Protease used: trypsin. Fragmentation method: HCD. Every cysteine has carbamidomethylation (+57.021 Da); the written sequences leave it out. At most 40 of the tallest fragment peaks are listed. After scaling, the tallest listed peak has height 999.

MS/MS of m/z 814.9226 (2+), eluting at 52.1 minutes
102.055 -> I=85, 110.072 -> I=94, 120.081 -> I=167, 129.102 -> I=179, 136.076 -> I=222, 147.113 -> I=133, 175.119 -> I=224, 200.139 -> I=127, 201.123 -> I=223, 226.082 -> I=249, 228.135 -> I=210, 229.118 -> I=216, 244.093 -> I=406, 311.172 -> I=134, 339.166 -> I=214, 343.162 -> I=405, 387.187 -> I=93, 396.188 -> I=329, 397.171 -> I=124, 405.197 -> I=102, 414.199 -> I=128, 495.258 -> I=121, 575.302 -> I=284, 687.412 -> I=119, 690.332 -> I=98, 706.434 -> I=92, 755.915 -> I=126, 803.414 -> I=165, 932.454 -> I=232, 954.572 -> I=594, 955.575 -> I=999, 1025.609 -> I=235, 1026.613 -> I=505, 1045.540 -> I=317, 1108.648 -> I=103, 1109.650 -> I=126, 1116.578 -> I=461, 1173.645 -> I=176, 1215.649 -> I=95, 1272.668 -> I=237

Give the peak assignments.
102.055: a1, 129.102: y1-H2O, 147.113: y1, 200.139: int(NL-CO), 226.082: b2-H2O, 228.135: int(NL), 244.093: b2, 339.166: b3-H2O, 387.187: y3-H2O, 396.188: b4-H2O, 397.171: b4-NH3, 405.197: y3, 414.199: b4, 495.258: b5-H2O, 575.302: y5, 690.332: y6, 803.414: y7, 932.454: y8, 1045.540: y9, 1116.578: y10, 1215.649: y11, 1272.668: y12

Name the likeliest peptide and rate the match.
1. ENLGVALEIDGLEEK (confidence 0.99)
Likely also present: DLNLM[Oxidation]APGLTIQAVR/2 at m/z 814.45, with 175.119: y1, 229.118: b2, 343.162: b3, 687.412: y6, 954.572: y9, 1025.609: y10